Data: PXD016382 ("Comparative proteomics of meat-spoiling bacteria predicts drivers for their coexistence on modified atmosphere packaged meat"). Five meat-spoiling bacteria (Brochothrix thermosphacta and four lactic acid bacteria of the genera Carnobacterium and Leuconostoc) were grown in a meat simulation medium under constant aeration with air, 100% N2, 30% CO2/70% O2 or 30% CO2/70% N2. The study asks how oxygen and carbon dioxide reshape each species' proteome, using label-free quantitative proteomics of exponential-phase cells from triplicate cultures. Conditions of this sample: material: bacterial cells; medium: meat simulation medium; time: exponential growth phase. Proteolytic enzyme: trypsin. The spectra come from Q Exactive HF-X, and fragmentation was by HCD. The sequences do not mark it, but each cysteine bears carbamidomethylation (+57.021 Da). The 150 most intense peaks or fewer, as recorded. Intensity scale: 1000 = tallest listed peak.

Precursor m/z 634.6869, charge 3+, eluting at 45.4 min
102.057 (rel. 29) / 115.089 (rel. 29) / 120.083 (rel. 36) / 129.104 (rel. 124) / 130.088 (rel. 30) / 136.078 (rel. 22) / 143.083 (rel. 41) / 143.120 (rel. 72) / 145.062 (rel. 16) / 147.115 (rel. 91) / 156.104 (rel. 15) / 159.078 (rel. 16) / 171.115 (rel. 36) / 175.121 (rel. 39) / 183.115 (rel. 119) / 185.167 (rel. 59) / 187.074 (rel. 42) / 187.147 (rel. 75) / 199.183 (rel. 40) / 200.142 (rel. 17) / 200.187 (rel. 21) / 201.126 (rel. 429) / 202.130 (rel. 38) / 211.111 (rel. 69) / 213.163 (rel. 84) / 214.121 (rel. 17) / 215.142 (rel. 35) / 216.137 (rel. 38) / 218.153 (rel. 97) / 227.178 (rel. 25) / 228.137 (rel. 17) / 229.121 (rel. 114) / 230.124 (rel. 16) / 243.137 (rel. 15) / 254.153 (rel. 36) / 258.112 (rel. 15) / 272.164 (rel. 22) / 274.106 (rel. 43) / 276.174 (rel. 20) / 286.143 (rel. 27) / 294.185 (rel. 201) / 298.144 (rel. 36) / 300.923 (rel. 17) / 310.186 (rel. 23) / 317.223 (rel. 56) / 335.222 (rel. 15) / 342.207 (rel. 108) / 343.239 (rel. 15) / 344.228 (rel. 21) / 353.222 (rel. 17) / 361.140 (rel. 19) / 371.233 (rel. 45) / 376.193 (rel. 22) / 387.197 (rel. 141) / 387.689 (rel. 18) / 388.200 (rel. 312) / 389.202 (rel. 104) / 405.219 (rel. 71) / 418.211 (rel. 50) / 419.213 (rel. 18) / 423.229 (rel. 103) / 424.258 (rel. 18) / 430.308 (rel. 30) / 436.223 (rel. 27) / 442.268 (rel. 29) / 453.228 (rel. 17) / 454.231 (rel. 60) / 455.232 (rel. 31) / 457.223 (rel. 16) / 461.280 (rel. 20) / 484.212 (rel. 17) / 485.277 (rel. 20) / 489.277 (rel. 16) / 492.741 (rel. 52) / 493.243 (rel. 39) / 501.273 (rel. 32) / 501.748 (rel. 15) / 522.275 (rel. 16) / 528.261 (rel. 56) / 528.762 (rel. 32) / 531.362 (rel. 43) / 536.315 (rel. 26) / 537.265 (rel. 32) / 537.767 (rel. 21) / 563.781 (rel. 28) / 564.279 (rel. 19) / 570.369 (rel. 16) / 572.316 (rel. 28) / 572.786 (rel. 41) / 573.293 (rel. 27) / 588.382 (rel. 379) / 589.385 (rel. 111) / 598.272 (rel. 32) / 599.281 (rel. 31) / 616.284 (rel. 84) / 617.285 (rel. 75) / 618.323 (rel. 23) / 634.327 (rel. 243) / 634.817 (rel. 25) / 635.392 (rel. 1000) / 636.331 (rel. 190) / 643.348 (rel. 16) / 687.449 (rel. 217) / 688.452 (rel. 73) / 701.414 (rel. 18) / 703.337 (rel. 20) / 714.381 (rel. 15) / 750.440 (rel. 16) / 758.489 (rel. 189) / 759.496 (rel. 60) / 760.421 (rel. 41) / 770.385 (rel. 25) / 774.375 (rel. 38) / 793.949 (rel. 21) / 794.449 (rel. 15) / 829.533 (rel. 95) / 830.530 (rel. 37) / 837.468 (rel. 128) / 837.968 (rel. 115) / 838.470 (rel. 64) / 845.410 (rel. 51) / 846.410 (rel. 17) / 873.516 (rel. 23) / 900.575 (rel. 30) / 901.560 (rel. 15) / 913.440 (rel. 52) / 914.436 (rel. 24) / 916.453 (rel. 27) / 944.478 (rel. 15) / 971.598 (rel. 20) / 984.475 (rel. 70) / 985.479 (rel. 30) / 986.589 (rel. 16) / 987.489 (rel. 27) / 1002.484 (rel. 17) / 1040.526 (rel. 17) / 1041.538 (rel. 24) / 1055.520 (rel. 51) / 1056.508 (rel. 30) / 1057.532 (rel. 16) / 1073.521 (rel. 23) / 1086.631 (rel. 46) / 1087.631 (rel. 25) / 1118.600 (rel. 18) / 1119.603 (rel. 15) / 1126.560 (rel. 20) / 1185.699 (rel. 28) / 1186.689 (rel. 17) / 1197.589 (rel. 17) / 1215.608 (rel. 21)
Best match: EVSGESKVDAAAAVGTLVAK
How sure: confident, 99%
Theoretical neutral mass: 1901.0106 Da
Precursor mass error: +14.9 ppm
Explained intensity: 52%
Cleavages seen: 15 of 19
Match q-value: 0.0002
From protein: Large ribosomal subunit protein uL18 (rplR, A0AAW9JVY7)
Organism: Carnobacterium maltaromaticum
Measured neutral mass: 1901.039 Da
Order not fixed by the main ion series: E1-V2, G4-K7
Annotated peaks: a2 at 201.126 | y6 at 588.382 | y7 at 687.449 | y8 at 758.489 | y18 2+ at 837.468 | y1-H2O at 129.104 | y18 2+ iso1 at 837.968 | b2 at 229.121 | y6 iso1 at 589.385 | y2 at 218.153 | y9 at 829.533 | y1 at 147.115 | internal LV at 213.163 | internal TL-CO at 187.147 | y7 iso1 at 688.452 | internal AV-CO at 143.120 | b10-H2O at 984.475 | b2-H2O at 211.111 | y18 2+ iso2 at 838.470 | y8 iso1 at 759.496 | internal LV-CO at 185.167 | b11-H2O 2+ at 528.261 | y3 at 317.223 | b9-H2O at 913.440 | b10-H2O 2+ at 492.741 | b11-H2O at 1055.520 | y12 at 1086.631 | y8-NH3 2+ at 371.233 | internal SGE at 274.106 | y5 at 531.362 | internal GE at 187.074 | internal AA at 143.083 | b12 2+ at 572.786 | b10-H2O 2+ iso1 at 493.243 | a2 iso1 at 202.130 | internal SK at 216.137 | y9 iso1 at 830.530 | internal GTL-H2O at 254.153 | internal AV at 171.115 | b3-H2O at 298.144 | internal TL at 215.142 | b11 2+ at 537.265 | b11-H2O 2+ iso1 at 528.762 | y1-NH3 at 130.088 | b10-H2O iso1 at 985.479 | b11-NH3 at 1056.508 | y4 at 430.308 | a1 at 102.057 | internal AA-CO at 115.089 | y10-NH3 2+ at 442.268 | b12-H2O 2+ at 563.781 | y13 at 1185.699 | internal VDA at 286.143 | y12 iso1 at 1087.631 | b9-H2O iso1 at 914.436 | b11 at 1073.521 | internal GTL at 272.164 | y17 2+ at 793.949 | y7 2+ at 344.228 | b11 2+ iso1 at 537.767 | b13 at 1215.608 | y11 at 971.598 | b12-H2O at 1126.560 | internal SGES at 361.140 | b12-H2O 2+ iso1 at 564.279 | b13-H2O at 1197.589 | b10 at 1002.484 | internal AVG at 228.137 | internal AAA at 214.121 | b5-H2O at 484.212 | y2-H2O at 200.142 | b9-H2O 2+ at 457.223 | internal SG at 145.062 | internal GT at 159.078 | y6-H2O at 570.369 | b2 iso1 at 230.124 | b10 2+ at 501.748 | y17 2+ iso1 at 794.449 | y7-H2O 2+ at 335.222 | internal DAA at 258.112